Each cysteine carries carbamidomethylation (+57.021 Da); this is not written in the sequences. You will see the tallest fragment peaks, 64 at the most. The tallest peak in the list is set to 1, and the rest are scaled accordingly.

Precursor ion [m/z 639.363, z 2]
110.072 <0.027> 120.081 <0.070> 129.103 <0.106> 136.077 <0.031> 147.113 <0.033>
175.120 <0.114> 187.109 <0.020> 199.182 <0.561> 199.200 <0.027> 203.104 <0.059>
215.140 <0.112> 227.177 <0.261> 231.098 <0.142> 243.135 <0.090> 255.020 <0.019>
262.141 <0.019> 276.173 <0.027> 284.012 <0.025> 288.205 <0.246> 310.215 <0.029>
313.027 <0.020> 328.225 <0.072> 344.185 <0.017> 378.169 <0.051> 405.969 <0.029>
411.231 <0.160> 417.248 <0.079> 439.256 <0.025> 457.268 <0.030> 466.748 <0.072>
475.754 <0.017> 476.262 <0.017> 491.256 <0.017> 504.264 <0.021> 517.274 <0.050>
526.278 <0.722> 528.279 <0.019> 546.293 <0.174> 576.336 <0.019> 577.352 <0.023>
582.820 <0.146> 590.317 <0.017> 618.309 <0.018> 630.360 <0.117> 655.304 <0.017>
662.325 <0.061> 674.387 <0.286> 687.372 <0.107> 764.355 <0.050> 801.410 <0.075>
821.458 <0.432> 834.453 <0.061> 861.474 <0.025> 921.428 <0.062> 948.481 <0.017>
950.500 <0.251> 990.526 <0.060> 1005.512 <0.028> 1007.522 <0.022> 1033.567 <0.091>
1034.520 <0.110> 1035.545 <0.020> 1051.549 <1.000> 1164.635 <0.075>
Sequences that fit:
- LITQ[Deamidated]FKEEIR | 0.99
Calculated monoisotopic mass: 1276.7027 Da
Species: Homo sapiens
Residues the ladder does not order: none
Identified fragments: immonium F at 120.08; y1 at 175.12; a2 at 199.18; int TQ[Deamidated]-CO at 203.10; int IT at 215.14; b2 at 227.18; int TQ[Deamidated] at 231.10; int EI at 243.14; int FK at 276.17; y2 at 288.21; b3-H2O at 310.22; b3 at 328.23; int ITQ[Deamidated] at 344.19; int TQ[Deamidated]F at 378.17; y6++ at 411.23; y3 at 417.25; b4-H2O at 439.26; b4 at 457.27; y7-H2O++ at 466.75; y7++ at 475.75; int ITQ[Deamidated]F at 491.26; y8-H2O++ at 517.27; y8++ at 526.28; y4-H2O at 528.28; y4 at 546.29; y9++ at 582.82; precursor-H2O++ at 630.36; y5 at 674.39; y6 at 821.46; b7 at 861.47; y7 at 950.50; b8 at 990.53; y8-NH3 at 1034.52; y8 at 1051.55; y9 at 1164.64

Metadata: Derived from Homo sapiens. enzyme=trypsin. How were the ions fragmented? By HCD.